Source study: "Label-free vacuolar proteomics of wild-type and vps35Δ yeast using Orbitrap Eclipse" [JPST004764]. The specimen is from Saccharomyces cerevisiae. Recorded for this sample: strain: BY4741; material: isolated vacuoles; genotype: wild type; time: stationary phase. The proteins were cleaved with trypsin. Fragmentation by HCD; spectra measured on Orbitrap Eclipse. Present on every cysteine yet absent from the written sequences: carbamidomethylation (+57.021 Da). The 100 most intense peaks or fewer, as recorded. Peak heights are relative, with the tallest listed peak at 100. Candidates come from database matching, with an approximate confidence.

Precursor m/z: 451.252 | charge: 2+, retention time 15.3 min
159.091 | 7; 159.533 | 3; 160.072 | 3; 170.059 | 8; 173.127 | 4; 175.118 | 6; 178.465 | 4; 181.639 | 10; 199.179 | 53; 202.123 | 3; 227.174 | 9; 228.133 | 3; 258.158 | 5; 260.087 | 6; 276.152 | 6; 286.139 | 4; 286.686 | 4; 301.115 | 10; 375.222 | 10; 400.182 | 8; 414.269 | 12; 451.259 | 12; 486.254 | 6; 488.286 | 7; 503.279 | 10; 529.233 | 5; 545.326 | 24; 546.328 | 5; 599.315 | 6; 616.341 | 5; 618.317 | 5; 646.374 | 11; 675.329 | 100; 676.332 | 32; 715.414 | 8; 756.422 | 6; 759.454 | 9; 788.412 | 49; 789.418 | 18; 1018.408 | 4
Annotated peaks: y2 +EK = 276.152; y3 +V = 375.222; y4 +Q = 503.279; y6 +GD = 675.329; y7 +L = 788.412; b2 +IL = 227.174; y4-NH3 = 486.254; a2 = 199.179; int(QV) = 228.133; int(LGD) = 286.139; int(GDQ) = 301.115; int(GDQV) = 400.182; y6+i = 676.332; y7+i = 789.418
Peptide call: ILGDQVEK, 99%
Modifications: none; Monoisotopic mass: 900.4916 Da; Share of listed intensity explained: 64%; Neutral mass: 900.489 Da; Cleavage: one end was not made by the enzyme